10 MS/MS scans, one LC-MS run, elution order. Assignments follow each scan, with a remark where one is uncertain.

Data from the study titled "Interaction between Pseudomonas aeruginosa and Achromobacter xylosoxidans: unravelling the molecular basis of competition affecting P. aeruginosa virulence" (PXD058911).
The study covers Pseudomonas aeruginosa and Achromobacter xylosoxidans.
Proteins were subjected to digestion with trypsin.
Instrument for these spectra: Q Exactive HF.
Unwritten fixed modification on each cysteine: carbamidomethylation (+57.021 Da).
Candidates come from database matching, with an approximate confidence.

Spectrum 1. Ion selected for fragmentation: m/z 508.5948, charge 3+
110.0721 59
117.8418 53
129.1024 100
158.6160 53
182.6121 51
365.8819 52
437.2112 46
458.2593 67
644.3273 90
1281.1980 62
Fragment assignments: {"immonium H": 110.0721, "y1-H2O": 129.1024, "b4": 437.2112, "y4": 458.2593, "y6": 644.3273}
Candidate: HAVESEVKGEPVDK, uncertain, 60%

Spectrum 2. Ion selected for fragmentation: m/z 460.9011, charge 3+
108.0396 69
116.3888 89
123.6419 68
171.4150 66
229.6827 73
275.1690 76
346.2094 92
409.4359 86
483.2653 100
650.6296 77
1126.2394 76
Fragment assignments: {"y2": 275.1690, "y3": 346.2094, "y4": 483.2653}
Candidate: DNENQAIIHAQK, probable, 90%
PTMs: none; Bonds covered: 3 of 11; Residues whose order the peaks leave open: D1-I8, Q11-K12

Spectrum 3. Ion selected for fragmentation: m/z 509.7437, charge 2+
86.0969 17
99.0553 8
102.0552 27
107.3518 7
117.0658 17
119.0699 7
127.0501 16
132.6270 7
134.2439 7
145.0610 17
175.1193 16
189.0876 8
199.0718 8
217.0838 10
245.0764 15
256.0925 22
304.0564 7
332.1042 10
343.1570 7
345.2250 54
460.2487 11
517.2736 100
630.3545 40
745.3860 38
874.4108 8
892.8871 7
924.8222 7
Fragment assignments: {"immonium L/I": 86.0969, "immonium E": 102.0552, "a2": 117.0658, "b2-H2O": 127.0501, "b2": 145.0610, "y1": 175.1193, "int. SE-CO": 189.0876, "int. SE-H2O": 199.0718, "int. SE": 217.0838, "int. ED": 245.0764, "b3-H2O": 256.0925, "y3": 345.2250, "y4": 460.2487, "y5": 517.2736, "y6": 630.3545, "y7": 745.3860}
Candidate: GSEDLGDGLR, secure, 99%
PTMs: none; Bonds covered: 7 of 9; Residues whose order the peaks leave open: G1-S2, G8-L9

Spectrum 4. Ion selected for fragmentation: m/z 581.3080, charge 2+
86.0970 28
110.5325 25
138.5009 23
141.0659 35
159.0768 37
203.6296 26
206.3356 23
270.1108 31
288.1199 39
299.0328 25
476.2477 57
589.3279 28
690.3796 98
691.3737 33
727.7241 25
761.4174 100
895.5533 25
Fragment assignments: {"immonium L/I": 86.0970, "b2-H2O": 141.0659, "b2": 159.0768, "b3-H2O": 270.1108, "b3": 288.1199, "y4": 476.2477, "y5": 589.3279, "y6": 690.3796, "y7": 761.4174}
Candidate: ASELATLTAER, secure, 99%
PTMs: none; Bonds covered: 6 of 10; Protein match: Exoenzyme T (exoT, Q9I788); Residues whose order the peaks leave open: A1-S2, T8-R11

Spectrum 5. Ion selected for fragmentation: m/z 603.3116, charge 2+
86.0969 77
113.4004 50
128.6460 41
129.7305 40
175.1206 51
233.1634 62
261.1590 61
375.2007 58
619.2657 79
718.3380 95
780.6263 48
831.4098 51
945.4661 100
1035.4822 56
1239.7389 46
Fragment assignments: {"immonium L/I": 86.0969, "y1": 175.1206, "a2": 233.1634, "b2": 261.1590, "b3": 375.2007, "y5": 619.2657, "y6": 718.3380, "y7": 831.4098, "y8": 945.4661}
Candidate: IFNLVAEEDR, secure, 99%
PTMs: none; Bonds covered: 5 of 9; Residues whose order the peaks leave open: I1-F2, A6-D9

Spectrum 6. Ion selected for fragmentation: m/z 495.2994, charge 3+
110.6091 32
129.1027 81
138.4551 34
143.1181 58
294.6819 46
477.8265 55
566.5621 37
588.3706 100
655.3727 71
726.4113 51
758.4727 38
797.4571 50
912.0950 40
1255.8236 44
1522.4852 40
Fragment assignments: {"y1-H2O": 129.1027, "a2": 143.1181, "y5": 588.3706, "b7": 655.3727, "b8": 726.4113, "y7": 758.4727, "b9": 797.4571}
Candidate: GIDKAVAAAVAELKK, probable, 90%
PTMs: none; Bonds covered: 4 of 14; Protein match: Chaperonin GroEL (groL, A0A2T5CXS4); Residues whose order the peaks leave open: G1-A7, A11-K15

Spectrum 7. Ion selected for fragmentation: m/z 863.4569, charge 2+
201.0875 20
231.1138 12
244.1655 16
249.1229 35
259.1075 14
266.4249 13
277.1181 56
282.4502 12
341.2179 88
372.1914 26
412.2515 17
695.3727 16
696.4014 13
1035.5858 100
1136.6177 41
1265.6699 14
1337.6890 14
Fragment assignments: {"int. AE": 201.0875, "y2": 244.1655, "a2": 249.1229, "b2-H2O": 259.1075, "b2": 277.1181, "y3": 341.2179, "b3-H2O": 372.1914, "y4": 412.2515, "y7": 696.4014, "y10": 1035.5858, "y11": 1136.6177, "y12": 1265.6699}
Candidate: EFIAETPELANVAPPK, secure, 99%
PTMs: none; Bonds covered: 8 of 15; Residues whose order the peaks leave open: E1-F2, I3-A4, P7-L9, A10-V12, P15-K16

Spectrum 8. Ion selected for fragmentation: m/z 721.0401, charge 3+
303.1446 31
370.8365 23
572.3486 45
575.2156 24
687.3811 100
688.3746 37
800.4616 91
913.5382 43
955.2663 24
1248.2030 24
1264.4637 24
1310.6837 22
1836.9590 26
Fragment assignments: {"y5": 572.3486, "y6": 687.3811, "y7": 800.4616, "y8": 913.5382}
Candidate: LGHYQFGDTTGALIDQLGVR, uncertain, 60%

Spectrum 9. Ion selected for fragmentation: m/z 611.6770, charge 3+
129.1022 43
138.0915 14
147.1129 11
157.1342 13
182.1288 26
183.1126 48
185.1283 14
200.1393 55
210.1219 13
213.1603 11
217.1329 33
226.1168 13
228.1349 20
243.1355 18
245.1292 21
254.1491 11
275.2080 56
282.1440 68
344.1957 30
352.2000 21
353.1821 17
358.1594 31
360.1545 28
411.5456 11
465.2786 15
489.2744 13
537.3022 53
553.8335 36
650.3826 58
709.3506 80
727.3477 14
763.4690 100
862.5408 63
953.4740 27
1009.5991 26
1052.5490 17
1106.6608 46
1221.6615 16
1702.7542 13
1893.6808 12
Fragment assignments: {"y1-H2O": 129.1022, "y1": 147.1129, "int. AL-CO": 157.1342, "int. AL": 185.1283, "a2": 200.1393, "b2-H2O": 210.1219, "int. VL": 213.1603, "int. PF-CO": 217.1329, "b2": 228.1349, "int. LE": 243.1355, "int. PF": 245.1292, "y2": 275.2080, "b3-NH3": 282.1440, "int. PFV": 344.1957, "b4-H2O": 352.2000, "b4-NH3": 353.1821, "int. LED": 358.1594, "int. DPF": 360.1545, "b5-H2O": 465.2786, "y4": 537.3022, "y9++": 553.8335, "y5": 650.3826, "b7-H2O": 709.3506, "y6": 763.4690, "y7": 862.5408, "b9-H2O": 953.4740, "y8": 1009.5991, "b10-H2O": 1052.5490, "y9": 1106.6608}
Candidate: QVAALEDPFVLIFDKK, secure, 99%
PTMs: none; Bonds covered: 9 of 15; Protein match: Chaperonin GroEL (groL, A0A2T5CXS4); Residues whose order the peaks leave open: Q1-V2, A3-D7, F13-D14

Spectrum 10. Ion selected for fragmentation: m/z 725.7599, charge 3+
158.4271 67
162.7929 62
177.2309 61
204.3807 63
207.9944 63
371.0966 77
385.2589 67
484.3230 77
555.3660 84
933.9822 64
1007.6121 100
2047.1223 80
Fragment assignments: {"y3": 385.2589, "y4": 484.3230, "y5": 555.3660, "y9": 1007.6121}
Candidate: LATELGLIDLEPLEIAVIPR, uncertain, 60%